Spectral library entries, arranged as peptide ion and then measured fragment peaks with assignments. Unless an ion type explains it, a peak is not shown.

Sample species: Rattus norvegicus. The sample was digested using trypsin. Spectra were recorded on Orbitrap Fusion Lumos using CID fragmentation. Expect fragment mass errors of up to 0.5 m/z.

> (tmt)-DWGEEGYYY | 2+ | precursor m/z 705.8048
345.12   29 y_2 or b_1
588.25   4 b_3
689.30   13 a_4
696.76   61 precursor-H2O++
717.27   9 b_4
846.31   5 b_5
903.28   5 b_6
1066.44   100 y_8 or b_7
1229.43   17 b_8
Estimated confidence: firm, 99%

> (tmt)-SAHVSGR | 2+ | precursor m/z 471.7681
317.12   10 b_1
319.06   10 y_3
388.21   8 b_2
418.12   10 y_4
462.88   100 precursor-H2O++
497.36   7 a_3
525.24   29 b_3
555.36   11 y_5
624.31   25 b_4
626.26   13 y_6
768.27   14 b_6
Estimated confidence: firm, 98%

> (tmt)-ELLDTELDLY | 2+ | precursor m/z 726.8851
295.13   6 y_2
523.29   8 y_4
585.35   15 b_3
652.27   6 y_5
700.42   11 b_4
717.79   59 precursor-H2O++
801.36   6 b_5
930.52   32 b_6
1043.58   13 b_7
1158.58   100 b_8
1271.71   6 b_9
Estimated confidence: firm, 99%

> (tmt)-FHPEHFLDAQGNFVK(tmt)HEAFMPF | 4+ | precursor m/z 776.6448
263.16   12 y_2
394.15   3 y_3
439.30   12 b_5++
512.80   10 b_6++
514.27   14 b_2
626.83   10 b_8++
740.36   17 b_4
741.47   9 b_4 isotope
742.89   12 b_15+++
855.31   23 b_18+++
864.36   17 y_20+++
878.34   5 y_7
904.35   71 b_19+++
926.66   12 y_14++
947.96   100 b_20+++
983.96   9 y_15++
1040.76   19 y_16++
1114.27   13 y_17++
Estimated confidence: firm, 99%